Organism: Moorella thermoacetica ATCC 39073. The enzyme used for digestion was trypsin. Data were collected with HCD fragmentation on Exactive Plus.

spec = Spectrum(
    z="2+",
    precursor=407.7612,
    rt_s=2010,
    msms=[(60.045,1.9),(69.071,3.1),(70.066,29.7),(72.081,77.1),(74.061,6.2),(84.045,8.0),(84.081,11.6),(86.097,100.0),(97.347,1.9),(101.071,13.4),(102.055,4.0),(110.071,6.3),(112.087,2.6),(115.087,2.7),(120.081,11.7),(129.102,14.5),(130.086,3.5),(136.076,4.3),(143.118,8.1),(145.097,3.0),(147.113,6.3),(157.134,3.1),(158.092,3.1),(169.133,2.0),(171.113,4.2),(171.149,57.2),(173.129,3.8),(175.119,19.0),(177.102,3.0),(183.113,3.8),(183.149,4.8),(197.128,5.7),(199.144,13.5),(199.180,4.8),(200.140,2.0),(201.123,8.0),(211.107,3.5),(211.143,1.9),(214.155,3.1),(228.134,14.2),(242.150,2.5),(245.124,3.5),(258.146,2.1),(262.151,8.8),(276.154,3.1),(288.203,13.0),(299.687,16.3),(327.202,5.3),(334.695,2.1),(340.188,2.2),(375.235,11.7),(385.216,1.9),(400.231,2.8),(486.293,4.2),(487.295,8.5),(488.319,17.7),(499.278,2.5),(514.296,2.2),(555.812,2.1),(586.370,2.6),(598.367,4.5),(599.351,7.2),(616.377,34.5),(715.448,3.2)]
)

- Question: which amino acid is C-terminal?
  It is arginine (R).

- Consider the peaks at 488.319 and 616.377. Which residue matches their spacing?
  A residue mass of 128.059, that of glutamine (Q), matches the observed gap of 128.058.

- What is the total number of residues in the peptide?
  Residue count: 7.

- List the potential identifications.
  VVQILSR
Match confidence: confident

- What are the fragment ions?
  86.097	L/I immonium
72.081	V immonium
171.149	a2
616.377	y5
175.119	y1
488.319	y4
299.687	y5-H2O^2
228.134	internal VQ
199.144	b2
101.071	Q immonium
375.235	y3
262.151	y2
201.123	internal LS
84.045	Q-NH3 immonium
599.351	y5-NH3
327.202	b3
598.367	y5-H2O
173.129	internal LS-CO
183.113	internal LS-H2O
245.124	y2-NH3
715.448	y6
158.092	y1-NH3
214.155	internal QI-CO
112.087	R-NH3 immonium
242.150	internal QI
200.140	internal VQ-CO
60.045	S immonium

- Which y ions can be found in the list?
  y1, y2, y3, y4, y5 and y6.

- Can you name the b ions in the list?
  b2 and b3.

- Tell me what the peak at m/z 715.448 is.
  The peak at m/z 715.448 belongs to y6, i.e. the last 6 residues (VQILSR), charge 1+.